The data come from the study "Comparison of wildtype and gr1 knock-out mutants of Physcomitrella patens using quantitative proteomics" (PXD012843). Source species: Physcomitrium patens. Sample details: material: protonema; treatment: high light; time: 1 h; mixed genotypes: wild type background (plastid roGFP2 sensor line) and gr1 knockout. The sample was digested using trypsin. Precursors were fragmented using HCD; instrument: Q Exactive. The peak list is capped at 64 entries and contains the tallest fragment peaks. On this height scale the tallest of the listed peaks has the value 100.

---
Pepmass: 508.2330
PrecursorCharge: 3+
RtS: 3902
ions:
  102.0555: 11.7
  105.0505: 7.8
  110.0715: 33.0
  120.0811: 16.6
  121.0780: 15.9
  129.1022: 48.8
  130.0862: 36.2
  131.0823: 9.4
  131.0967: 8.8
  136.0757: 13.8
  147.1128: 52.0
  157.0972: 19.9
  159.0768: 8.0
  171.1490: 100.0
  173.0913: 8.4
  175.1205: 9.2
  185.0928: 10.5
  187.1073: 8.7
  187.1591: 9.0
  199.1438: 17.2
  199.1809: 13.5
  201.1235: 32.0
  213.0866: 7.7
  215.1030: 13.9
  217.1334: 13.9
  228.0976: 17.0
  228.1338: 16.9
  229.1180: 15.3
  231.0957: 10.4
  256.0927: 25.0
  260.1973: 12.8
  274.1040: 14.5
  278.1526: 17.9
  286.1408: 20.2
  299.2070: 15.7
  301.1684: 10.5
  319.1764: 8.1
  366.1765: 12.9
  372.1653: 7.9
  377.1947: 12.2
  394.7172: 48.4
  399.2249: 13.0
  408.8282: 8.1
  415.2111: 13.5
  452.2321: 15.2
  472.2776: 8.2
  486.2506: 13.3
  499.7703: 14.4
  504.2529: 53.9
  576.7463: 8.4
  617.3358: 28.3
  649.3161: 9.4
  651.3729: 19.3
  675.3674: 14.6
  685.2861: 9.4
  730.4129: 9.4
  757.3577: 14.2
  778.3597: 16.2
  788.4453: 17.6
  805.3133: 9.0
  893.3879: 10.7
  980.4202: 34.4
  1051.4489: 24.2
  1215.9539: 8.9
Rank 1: VVDGTASDEYAHMK (99%)
Molecular formula: C64H99N17O24S | Matched intensity: 44% | Protein match: Glucosamine/galactosamine-6-phosphate isomerase domain-containing protein (LOC112276306, A0A2K1IH55) | Protein positions: 94-107 | Precursor neutral mass: 1521.677 Da | Order taken from the database: D3-G4
Peak assignments: 102.0555 immonium E, 110.0715 immonium H, 129.1022 y_1-18, 130.0862 y_1-17, 136.0757 immonium Y, 147.1128 y_1, 171.1490 a_2, 199.1438 b_2, 256.0927 internal DGT-18, 274.1040 internal DGT, 278.1526 y_2, 372.1653 internal YAH, 415.2111 y_3, 486.2506 y_4, 576.7463 y_10^2, 649.3161 y_5, 778.3597 y_6, 893.3879 y_7, 980.4202 y_8, 1051.4489 y_9
Probably mixed in: VGELIGGSQR/2 at m/z 508.28, with 157.0972 b_2, 175.1205 y_1, 286.1408 b_3, 399.2249 b_4, 504.2529 y_5, 617.3358 y_6